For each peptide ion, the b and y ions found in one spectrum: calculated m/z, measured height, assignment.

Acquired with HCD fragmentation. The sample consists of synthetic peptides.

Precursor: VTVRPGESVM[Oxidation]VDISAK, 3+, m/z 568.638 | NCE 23
147.113; 4 = y1
201.123; 28 = b2
218.150; 2 = y2
305.182; 6 = y3
316.684; 2 = y6(2+)
370.208; 4 = b7(2+)
390.202; 30 = y7(2+)
413.725; 13 = b8(2+)
418.266; 8 = y4
439.736; 14 = y8(2+)
456.293; 17 = b4
463.259; 26 = b9(2+)
483.252; 9 = y9(2+)
533.293; 20 = y5
536.776; 20 = b10(2+)
547.774; 1 = y10(2+)
586.311; 2 = b11(2+)
610.367; 2 = b6
624.811; 21 = y12(2+)
632.361; 34 = y6
643.824; 4 = b12(2+)
700.366; 1 = b13(2+)
702.861; 12 = y13(2+)
739.410; 15 = b7
743.882; 10 = b14(2+)
752.395; 100 = y14(2+)
779.397; 86 = y7
802.919; 65 = y15(2+)
826.442; 42 = b8
878.465; 4 = y8
925.510; 20 = b9
965.497; 1 = y9
1072.546; 3 = b10

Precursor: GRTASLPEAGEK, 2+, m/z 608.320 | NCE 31
147.113; 81 = y1
214.130; 10 = b2
276.155; 19 = y2
315.178; 6 = b3
333.177; 52 = y3
342.195; 10 = b7(2+)
386.215; 6 = b4
404.214; 94 = y4
406.717; 11 = b8(2+)
442.235; 11 = b9(2+)
470.746; 11 = b10(2+)
473.247; 11 = b5
533.257; 6 = y5
535.267; 5 = b11(2+)
579.809; 3 = y11(2+)
586.331; 100 = b6
630.309; 73 = y6
683.383; 5 = b7
743.393; 8 = y7
812.426; 95 = b8
830.425; 13 = y8
883.463; 35 = b9
901.463; 11 = y9
940.485; 44 = b10
1002.510; 13 = y10
1069.527; 66 = b11

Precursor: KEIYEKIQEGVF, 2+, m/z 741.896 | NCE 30
166.086; 63 = y1
258.145; 60 = b2
265.155; 35 = y2
371.229; 100 = b3
451.219; 12 = y4
516.790; 15 = b8(2+)
534.292; 58 = b4
579.277; 20 = y5
581.311; 33 = b9(2+)
609.822; 63 = b10(2+)
659.356; 97 = b11(2+)
663.335; 68 = b5
791.430; 47 = b6
820.456; 33 = y7
904.514; 53 = b7
949.499; 25 = y8
1032.572; 50 = b8
1112.562; 58 = y9
1161.615; 18 = b9
1218.636; 25 = b10
1225.646; 40 = y10
1354.689; 20 = y11

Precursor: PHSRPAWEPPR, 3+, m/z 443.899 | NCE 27
175.119; 5 = y1
185.116; 2 = y3(2+)
235.119; 22 = b2
239.630; 1 = b4(2+)
272.172; 2 = y2
369.224; 26 = y3
416.714; 2 = b7(2+)
426.722; 3 = y7(2+)
481.236; 10 = b8(2+)
498.267; 3 = y4
504.772; 3 = y8(2+)
529.762; 1 = b9(2+)
548.288; 97 = y9(2+)
616.818; 100 = y10(2+)
646.342; 1 = b6
684.346; 2 = y5
755.383; 1 = y6
852.436; 5 = y7

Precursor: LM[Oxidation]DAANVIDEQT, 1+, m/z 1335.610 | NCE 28
248.124; 3 = y2
261.127; 4 = b2
376.154; 9 = b3
377.167; 2 = y3
447.191; 15 = b4
492.194; 3 = y4
518.228; 17 = b5
605.278; 7 = y5
632.271; 28 = b6
704.346; 7 = y6
731.339; 100 = b7
818.389; 9 = y7
844.423; 44 = b8
889.426; 4 = y8
959.450; 18 = b9
960.463; 2 = y9
1075.490; 2 = y10
1088.493; 19 = b10
1216.551; 16 = b11

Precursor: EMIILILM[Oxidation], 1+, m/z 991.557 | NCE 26
166.053; 8 = y1
261.090; 5 = b2
279.137; 15 = y2
374.174; 22 = b3
392.221; 8 = y3
487.258; 55 = b4
505.305; 11 = y4
600.343; 100 = b5
618.390; 4 = y5
713.427; 64 = b6
826.511; 10 = b7

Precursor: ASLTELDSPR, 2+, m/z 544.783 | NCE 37
159.076; 16 = b2
175.119; 15 = y1
272.172; 19 = y2
359.204; 84 = y3
373.208; 5 = b4
474.231; 38 = y4
502.251; 2 = b5
587.315; 68 = y5
716.357; 69 = y6
817.405; 100 = y7
930.489; 16 = y8
1017.521; 3 = y9

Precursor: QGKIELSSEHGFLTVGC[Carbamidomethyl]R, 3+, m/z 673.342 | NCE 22
392.171; 17 = y3
523.764; 67 = y9(2+)
555.283; 50 = b10(2+)
583.794; 33 = b11(2+)
592.287; 67 = y5
657.328; 33 = b12(2+)
675.317; 33 = y12(2+)
705.371; 83 = y6
713.870; 33 = b13(2+)
731.859; 50 = y13(2+)
796.380; 67 = y14(2+)
852.440; 33 = y7
852.922; 100 = y15(2+)
909.461; 83 = y8
916.970; 33 = y16(2+)

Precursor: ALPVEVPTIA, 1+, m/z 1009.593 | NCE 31
203.139; 13 = y2
282.181; 16 = b3
381.250; 6 = b4
401.239; 100 = y4
500.308; 15 = y5
510.292; 63 = b5
609.361; 53 = b6
807.461; 7 = b8
825.472; 7 = y8
920.545; 7 = b9

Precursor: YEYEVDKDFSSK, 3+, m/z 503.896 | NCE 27
147.113; 3 = y1
234.145; 3 = y2
293.113; 37 = b2
321.177; 3 = y3
356.187; 3 = y6(2+)
413.701; 3 = y7(2+)
456.177; 1 = b3
463.235; 11 = y8(2+)
468.245; 7 = y4
527.756; 12 = y9(2+)
583.272; 6 = y5
585.219; 1 = b4
609.288; 100 = y10(2+)
673.809; 44 = y11(2+)
711.367; 4 = y6
826.394; 7 = y7
925.463; 8 = y8
1054.505; 3 = y9

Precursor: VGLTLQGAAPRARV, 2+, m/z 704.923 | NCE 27
345.224; 2 = y3
371.229; 2 = b4
519.812; 2 = y10(2+)
570.336; 3 = y11(2+)
598.378; 2 = y5
612.372; 1 = b6
626.878; 2 = y12(2+)
646.383; 7 = b13(2+)
655.389; 100 = y13(2+)
669.415; 1 = y6
797.474; 2 = y8
908.520; 3 = b10
925.533; 2 = y9

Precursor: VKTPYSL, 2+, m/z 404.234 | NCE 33
132.102; 100 = y1
213.639; 2 = b4(2+)
219.134; 81 = y2
228.171; 29 = b2
329.218; 18 = b3
382.197; 6 = y3
426.271; 4 = b4
479.250; 46 = y4
580.298; 17 = y5
589.334; 6 = b5
676.366; 2 = b6
708.393; 33 = y6